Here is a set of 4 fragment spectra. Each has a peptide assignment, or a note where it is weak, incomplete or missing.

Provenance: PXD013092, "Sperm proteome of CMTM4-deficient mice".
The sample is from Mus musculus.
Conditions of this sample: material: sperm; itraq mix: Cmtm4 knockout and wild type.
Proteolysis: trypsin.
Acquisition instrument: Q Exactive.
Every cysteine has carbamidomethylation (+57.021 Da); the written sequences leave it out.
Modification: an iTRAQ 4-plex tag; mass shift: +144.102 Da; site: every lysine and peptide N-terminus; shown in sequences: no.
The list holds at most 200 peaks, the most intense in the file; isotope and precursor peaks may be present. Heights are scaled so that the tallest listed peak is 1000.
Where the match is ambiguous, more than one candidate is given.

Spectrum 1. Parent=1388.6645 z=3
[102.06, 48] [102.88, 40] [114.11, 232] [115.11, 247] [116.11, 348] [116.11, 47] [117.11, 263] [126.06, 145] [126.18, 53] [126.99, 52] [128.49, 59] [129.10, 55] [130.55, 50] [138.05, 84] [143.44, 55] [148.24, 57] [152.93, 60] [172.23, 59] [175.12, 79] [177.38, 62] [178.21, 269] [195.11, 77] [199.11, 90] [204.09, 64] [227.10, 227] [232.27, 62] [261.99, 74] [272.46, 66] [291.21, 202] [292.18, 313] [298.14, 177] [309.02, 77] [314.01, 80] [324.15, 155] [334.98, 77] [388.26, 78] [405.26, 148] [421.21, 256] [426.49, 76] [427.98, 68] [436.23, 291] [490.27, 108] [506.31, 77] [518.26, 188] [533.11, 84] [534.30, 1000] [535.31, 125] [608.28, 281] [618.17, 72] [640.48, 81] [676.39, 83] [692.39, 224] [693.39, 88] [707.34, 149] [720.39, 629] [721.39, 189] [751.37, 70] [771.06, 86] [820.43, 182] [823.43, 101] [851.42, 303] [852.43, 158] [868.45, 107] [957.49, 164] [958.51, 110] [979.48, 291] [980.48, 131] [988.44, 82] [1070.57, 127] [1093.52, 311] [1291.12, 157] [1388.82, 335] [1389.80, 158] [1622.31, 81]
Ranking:
#1 FIEWMQNPEAPPPPEPTWEEQ[Deamidated]QTSVLHLVGDNFR	0.35
#2 FIEWMQNPEAPPPPEPTWEEQQ[Deamidated]TSVLHLVGDNFR	0.30
#3 FIEWMQNPEAPPPPEPTWEEQQTSVLHLVGDNFR as its M+1 isotope	0.25
Deamidation and a 13C precursor both add about 1 Da.
Observed mass: 4162.972 Da
Assignments (top candidate):
  102.06 Imm-E
  114.11 tag reporter
  115.11 tag reporter
  116.11 tag reporter
  116.11 tag reporter
  117.11 tag reporter
  175.12 y1
  195.11 internal PP
  199.11 internal PT
  227.10 internal PE
  292.18 b1
  298.14 internal PEA
  324.15 internal PPE
  405.26 b2
  421.21 internal PPPE
  436.23 y3
  506.31 a3
  518.26 internal PPPPE
  534.30 b3
  535.31 b3 iso1
  608.28 y5
  692.39 a4
  693.39 a4 iso1
  707.34 y6
  720.39 b4
  721.39 b4 iso1
  820.43 y7
  823.43 a5
  851.42 b5
  852.43 b5 iso1
  957.49 y8
  979.48 b6
  980.48 b6 iso1
  1070.57 y9
  1093.52 b7

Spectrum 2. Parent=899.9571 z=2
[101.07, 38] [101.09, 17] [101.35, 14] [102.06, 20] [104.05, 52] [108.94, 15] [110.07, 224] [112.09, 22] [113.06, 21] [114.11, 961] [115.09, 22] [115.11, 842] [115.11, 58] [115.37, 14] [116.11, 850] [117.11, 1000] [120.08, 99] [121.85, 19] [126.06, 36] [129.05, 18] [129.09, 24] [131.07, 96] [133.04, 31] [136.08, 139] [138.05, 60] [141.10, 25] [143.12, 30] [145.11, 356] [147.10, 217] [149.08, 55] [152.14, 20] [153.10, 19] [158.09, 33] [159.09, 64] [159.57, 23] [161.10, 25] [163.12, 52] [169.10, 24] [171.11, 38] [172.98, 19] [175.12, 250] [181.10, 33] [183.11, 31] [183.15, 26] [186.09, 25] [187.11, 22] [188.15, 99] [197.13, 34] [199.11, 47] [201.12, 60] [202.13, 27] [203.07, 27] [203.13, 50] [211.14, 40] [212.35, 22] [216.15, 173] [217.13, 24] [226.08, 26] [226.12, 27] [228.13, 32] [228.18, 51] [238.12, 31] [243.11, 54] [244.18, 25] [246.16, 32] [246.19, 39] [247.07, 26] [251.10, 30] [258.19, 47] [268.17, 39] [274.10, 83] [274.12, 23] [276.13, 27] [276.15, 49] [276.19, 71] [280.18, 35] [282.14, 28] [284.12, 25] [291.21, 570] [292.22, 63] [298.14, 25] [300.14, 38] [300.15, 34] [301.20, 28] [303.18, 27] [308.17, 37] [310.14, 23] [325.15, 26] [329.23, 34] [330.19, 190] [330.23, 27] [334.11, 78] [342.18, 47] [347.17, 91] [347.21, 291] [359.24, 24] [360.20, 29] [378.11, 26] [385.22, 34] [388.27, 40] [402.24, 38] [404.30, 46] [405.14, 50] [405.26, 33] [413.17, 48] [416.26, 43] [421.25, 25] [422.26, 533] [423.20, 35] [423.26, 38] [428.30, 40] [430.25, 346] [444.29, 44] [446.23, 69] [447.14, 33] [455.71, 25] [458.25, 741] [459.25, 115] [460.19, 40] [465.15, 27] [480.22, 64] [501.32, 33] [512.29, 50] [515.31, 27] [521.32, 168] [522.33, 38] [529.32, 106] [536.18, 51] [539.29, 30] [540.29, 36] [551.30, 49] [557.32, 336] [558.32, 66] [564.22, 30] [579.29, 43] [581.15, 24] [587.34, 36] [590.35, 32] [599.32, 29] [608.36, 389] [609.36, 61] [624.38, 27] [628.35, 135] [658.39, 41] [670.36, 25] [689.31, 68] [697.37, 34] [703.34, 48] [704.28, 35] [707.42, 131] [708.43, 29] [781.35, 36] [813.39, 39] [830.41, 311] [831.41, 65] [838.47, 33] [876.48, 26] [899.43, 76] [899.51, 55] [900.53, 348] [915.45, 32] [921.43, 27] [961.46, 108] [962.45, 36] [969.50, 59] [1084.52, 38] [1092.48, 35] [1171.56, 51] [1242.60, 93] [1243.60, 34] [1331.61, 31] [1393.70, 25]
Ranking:
#1 ANQVASDMMVSVMK	0.99
Share of listed intensity explained: 65%; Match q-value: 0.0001; Observed mass: 1797.900 Da; Order taken from the database: none
Assignments:
  101.07 Imm-Q
  104.05 Imm-M
  114.11 tag reporter
  115.11 tag reporter
  115.11 tag reporter
  116.11 tag reporter
  117.11 tag reporter
  143.12 internal VA-28
  145.11 tag ion
  169.10 internal VS-18
  171.11 internal VA
  187.11 internal VS
  188.15 a1
  203.07 internal SD
  216.15 b1
  228.13 internal QV
  243.11 internal NQ
  247.07 internal DM
  274.10 internal ASD
  291.21 y1
  292.22 y1 iso1
  330.19 b2
  334.11 internal SDM
  342.18 internal NQV
  378.11 internal DMM
  405.14 internal ASDM
  422.26 y2
  423.26 y2 iso1
  430.25 a3
  458.25 b3
  459.25 b3 iso1
  465.15 internal SDMM
  521.32 y3
  522.33 y3 iso1
  529.32 a4
  540.29 b4-17
  557.32 b4
  558.32 b4 iso1
  590.35 y4-18
  608.36 y4
  609.36 y4 iso1
  628.35 b5
  697.37 b6-18
  707.42 y5
  708.43 y5 iso1
  813.39 b7-17
  830.41 b7
  831.41 b7 iso1
  838.47 y6
  961.46 b8
  969.50 y7
  1084.52 y8
  1092.48 b9
  1171.56 y9
  1242.60 y10
  1243.60 y10 iso1

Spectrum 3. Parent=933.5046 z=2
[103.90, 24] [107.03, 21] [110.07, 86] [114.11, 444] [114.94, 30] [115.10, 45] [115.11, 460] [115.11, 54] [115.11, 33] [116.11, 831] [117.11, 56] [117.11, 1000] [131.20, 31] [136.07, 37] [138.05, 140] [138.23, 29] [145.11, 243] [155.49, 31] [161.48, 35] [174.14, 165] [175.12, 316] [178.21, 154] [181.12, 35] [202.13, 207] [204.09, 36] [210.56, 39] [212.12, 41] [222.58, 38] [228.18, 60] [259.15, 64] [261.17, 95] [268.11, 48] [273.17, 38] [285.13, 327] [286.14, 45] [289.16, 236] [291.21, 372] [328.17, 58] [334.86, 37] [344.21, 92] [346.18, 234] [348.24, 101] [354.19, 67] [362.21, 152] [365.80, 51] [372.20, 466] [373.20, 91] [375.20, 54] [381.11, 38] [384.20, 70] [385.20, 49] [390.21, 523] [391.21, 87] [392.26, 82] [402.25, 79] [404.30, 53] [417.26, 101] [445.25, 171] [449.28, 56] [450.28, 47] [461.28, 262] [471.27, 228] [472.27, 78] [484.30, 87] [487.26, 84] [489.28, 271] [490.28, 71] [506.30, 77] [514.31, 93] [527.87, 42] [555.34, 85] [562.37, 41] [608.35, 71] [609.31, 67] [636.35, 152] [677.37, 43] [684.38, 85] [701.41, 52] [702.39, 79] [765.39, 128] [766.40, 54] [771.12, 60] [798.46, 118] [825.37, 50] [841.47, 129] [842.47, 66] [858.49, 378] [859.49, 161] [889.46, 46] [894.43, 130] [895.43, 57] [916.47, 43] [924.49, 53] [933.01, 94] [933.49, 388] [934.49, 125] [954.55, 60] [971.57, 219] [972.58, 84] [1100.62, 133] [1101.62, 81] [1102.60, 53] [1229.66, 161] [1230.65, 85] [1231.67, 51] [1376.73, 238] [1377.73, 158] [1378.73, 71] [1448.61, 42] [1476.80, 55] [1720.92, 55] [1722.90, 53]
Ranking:
#1 GSTVFEELPNKAER as its M+1 isotope	0.99
Share of listed intensity explained: 66%; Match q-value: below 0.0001; Observed mass: 1864.995 Da (M+1 peak); Order taken from the database: P9-K11, A12-E13
Assignments:
  114.11 tag reporter
  115.10 tag reporter
  115.11 tag reporter
  115.11 tag reporter
  115.11 tag reporter
  116.11 tag reporter
  117.11 tag reporter
  117.11 tag reporter
  145.11 tag ion
  174.14 a1
  175.12 y1
  202.13 b1
  261.17 a2
  289.16 b2
  362.21 a3
  372.20 b3-18
  373.20 b3-18 iso1
  375.20 y3
  390.21 b3
  391.21 b3 iso1
  461.28 a4
  471.27 b4-18
  472.27 b4-18 iso1
  484.30 internal PNK
  489.28 b4
  490.28 b4 iso1
  555.34 internal PNKA
  608.35 a5
  636.35 b5
  684.38 internal PNKAE
  765.39 b6
  766.40 b6 iso1
  841.47 y6-17
  842.47 y6-17 iso1
  858.49 y6
  859.49 y6 iso1
  894.43 b7
  895.43 b7 iso1
  924.49 p-17^2
  933.01 p^2
  954.55 y7-17
  971.57 y7
  972.58 y7 iso1
  1100.62 y8
  1101.62 y8 iso1
  1229.66 y9
  1376.73 y10
  1377.73 y10 iso1
  1378.73 y10 iso2

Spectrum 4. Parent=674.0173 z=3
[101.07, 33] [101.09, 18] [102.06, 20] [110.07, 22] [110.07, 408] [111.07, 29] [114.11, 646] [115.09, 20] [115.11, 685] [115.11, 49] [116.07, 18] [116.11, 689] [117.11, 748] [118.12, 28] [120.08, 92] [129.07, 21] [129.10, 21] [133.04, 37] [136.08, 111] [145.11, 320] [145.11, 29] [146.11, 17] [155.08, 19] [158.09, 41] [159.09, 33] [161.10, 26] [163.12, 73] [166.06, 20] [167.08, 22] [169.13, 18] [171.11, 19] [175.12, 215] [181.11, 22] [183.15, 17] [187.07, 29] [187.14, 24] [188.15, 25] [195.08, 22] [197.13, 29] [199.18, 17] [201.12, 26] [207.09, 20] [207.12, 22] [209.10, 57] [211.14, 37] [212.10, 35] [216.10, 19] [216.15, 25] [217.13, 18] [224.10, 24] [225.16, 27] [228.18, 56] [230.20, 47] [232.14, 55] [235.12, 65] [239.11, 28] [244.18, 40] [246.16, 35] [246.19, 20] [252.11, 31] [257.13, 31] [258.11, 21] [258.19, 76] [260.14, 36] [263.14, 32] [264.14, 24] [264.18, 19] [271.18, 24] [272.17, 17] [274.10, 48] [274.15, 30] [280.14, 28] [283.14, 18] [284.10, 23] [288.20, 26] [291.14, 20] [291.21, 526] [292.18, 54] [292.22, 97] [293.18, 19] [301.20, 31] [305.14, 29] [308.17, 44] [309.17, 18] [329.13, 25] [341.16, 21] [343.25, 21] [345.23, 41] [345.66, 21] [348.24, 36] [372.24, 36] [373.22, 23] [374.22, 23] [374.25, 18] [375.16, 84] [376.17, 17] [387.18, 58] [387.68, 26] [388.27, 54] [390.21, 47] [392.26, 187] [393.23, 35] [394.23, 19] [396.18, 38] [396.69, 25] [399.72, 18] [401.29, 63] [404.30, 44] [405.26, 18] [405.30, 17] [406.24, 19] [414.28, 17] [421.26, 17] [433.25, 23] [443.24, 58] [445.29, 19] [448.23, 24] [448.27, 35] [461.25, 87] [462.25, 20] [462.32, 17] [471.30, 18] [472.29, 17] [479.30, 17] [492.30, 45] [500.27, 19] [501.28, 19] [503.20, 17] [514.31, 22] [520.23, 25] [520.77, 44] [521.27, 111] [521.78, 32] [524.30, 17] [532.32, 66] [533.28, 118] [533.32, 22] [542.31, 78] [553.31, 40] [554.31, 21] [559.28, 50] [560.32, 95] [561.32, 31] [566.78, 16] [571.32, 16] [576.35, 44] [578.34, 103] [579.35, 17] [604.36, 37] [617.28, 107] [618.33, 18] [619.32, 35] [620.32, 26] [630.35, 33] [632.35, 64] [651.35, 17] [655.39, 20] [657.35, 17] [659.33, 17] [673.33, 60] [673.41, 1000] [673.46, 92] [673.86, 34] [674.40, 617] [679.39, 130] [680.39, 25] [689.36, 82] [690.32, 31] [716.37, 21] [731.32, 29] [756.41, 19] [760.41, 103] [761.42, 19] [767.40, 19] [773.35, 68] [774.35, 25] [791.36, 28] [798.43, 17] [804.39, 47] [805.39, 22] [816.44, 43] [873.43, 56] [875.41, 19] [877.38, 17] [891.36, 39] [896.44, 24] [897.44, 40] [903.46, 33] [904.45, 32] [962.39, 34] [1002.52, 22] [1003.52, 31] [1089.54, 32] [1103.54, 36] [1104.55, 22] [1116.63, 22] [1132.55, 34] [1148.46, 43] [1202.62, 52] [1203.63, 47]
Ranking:
#1 YHNMTLLDAHTWTK as its M+1 isotope	0.99
Share of listed intensity explained: 43%; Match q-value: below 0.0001; Observed mass: 2019.030 Da (M+1 peak); Order taken from the database: H2-N3
Assignments:
  110.07 Imm-H
  111.07 Imm-H iso1
  114.11 tag reporter
  115.11 tag reporter
  115.11 tag reporter
  116.11 tag reporter
  117.11 tag reporter
  118.12 tag reporter iso1
  136.08 Imm-Y
  145.11 tag ion
  146.11 tag ion iso1
  159.09 Imm-W
  280.14 b3^2
  291.21 y1
  292.22 y1 iso1
  308.17 b1
  309.17 b1 iso1
  345.66 b4^2
  374.25 y2-18
  387.18 b5-18^2
  387.68 b5-18^2 iso1
  392.26 y2
  396.18 b5^2
  396.69 b5^2 iso1
  399.72 y5-18^2
  559.28 b3
  566.78 b8^2
  578.34 y3
  579.35 y3 iso1
  679.39 y4
  680.39 y4 iso1
  690.32 b4
  773.35 b5-18
  774.35 b5-18 iso1
  791.36 b5
  798.43 y5-18
  816.44 y5
  904.45 b6
  1002.52 y7
  1003.52 y7 iso1
  1132.55 b8